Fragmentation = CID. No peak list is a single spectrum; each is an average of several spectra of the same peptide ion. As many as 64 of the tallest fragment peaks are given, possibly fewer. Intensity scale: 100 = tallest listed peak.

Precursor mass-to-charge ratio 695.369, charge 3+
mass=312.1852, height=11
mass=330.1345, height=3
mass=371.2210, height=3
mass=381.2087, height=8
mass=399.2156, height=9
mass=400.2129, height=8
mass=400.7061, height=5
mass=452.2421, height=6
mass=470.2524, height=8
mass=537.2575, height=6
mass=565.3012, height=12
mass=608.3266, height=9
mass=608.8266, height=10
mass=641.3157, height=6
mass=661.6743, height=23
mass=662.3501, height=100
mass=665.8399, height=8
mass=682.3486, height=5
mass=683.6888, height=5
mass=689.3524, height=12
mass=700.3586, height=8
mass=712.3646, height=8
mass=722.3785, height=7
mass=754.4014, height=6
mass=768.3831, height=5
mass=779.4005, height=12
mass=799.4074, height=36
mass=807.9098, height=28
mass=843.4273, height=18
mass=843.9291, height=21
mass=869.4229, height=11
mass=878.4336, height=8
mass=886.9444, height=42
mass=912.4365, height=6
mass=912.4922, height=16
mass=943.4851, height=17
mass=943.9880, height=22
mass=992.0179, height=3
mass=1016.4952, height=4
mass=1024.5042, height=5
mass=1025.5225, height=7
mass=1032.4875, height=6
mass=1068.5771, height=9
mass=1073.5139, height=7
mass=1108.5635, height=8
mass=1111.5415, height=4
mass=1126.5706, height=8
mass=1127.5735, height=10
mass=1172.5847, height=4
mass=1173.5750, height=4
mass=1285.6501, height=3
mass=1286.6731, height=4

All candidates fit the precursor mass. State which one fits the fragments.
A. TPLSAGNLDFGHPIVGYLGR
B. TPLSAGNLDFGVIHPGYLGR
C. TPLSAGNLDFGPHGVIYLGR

Answer: B

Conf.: confident
Ions assigned: y5+ = 565.30, y6+ = 662.35, y7+ = 799.41, y7++ = 400.21, y8+ = 912.49, y10+ = 1068.58, y11++ = 608.33, y12++ = 665.84, y13++ = 722.38, y14++ = 779.40, y15++ = 807.91, y16++ = 843.43, y17++ = 886.94, y18++ = 943.49, y19++ = 992.02, y19+++ = 661.67, b3+ = 312.19, b4+ = 399.22, b5+ = 470.25, b7+ = 641.32, b8+ = 754.40, b9+ = 869.42, b10+ = 1016.50, b11+ = 1073.51, b12+ = 1172.58, b13+ = 1285.65, y17-NH3++ = 878.43, b4-H2O+ = 381.21, b5-H2O+ = 452.24, a4+ = 371.22, precursor-H2O+++ = 689.35, internal SAGN = 330.13, y11++ isotope = 608.83, y16++ isotope = 843.93, y18++ isotope = 943.99, b12+ isotope = 1173.58, b13+ isotope = 1286.67